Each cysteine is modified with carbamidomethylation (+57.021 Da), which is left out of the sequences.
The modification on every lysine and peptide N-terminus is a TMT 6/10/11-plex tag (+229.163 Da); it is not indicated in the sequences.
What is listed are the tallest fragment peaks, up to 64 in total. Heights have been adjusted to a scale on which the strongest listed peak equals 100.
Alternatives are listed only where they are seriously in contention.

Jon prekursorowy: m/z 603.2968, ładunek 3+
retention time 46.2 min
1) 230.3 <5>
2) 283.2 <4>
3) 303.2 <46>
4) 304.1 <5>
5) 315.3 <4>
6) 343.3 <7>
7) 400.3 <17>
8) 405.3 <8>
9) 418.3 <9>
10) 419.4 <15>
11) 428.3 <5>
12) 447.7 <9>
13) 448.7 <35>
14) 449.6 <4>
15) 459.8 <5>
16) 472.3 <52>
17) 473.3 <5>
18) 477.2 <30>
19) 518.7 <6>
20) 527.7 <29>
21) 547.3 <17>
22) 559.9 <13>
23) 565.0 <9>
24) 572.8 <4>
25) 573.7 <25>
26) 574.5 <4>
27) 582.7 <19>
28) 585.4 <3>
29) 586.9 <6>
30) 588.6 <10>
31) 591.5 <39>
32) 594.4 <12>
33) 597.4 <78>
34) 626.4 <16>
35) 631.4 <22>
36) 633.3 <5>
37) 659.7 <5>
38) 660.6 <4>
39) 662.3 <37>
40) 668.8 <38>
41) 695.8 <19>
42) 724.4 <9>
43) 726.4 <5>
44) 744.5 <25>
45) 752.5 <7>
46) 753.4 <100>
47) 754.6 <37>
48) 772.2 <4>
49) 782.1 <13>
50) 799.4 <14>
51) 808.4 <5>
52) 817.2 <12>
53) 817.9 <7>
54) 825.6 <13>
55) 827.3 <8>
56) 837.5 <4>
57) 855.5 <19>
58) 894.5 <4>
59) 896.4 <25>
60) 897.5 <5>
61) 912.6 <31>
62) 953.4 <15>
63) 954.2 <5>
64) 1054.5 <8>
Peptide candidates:
  IEPGQTGPHDEDGAR (99%)
PTMs: only the fixed ones
Chemical formula: C72[13C]4H119N22[15N]O28
Calculated monoisotopic mass: 1806.8699 Da
Precursor mass error: -0.8 ppm
Share of listed intensity explained: 79%
Cleavages seen: 12 of 14
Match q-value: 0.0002
Protein: Piezo non-specific cation channel (PAPYR_6399, A0ABQ8UKK0)
Protein positions: 129-143
Taxon: Paratrimastix pyriformis
Measured neutral mass: 1806.869 Da
Marked peaks:
753.4,b12++
597.4,precursor-H2O+++
472.3,b2
303.2,y3
591.5,y11++
668.8,y13++
662.3,y6
448.7,y8++
912.6,b7
477.2,y9++
527.7,y10++
573.7,b9++
744.5,b12-H2O++
896.4,y8
631.4,b10++
695.8,b11++
582.7,y11-H2O++
855.5,b6
547.3,y5
400.3,y7++ or y4-H2O
626.4,b4
953.4,y9
799.4,y7
782.1,b13++
418.3,y4
565.0,b9-H2O++
724.4,y14-H2O++
1054.5,y10
343.3,b1
518.7,y10-H2O++
473.3,b2 isotope
954.2,y9 isotope
897.5,y8 isotope
808.4,b14-H2O++
894.5,b7-H2O
837.5,b6-H2O
315.3,a1

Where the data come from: Origin (species): Paratrimastix pyriformis. Experimental condition: material: cells; tmt channels: differential centrifugation subcellular fractions (LOPIT). Protease used: trypsin. Data were collected with CID fragmentation on Orbitrap Fusion. Fragments were measured at unit resolution, so match them within 0.5 m/z.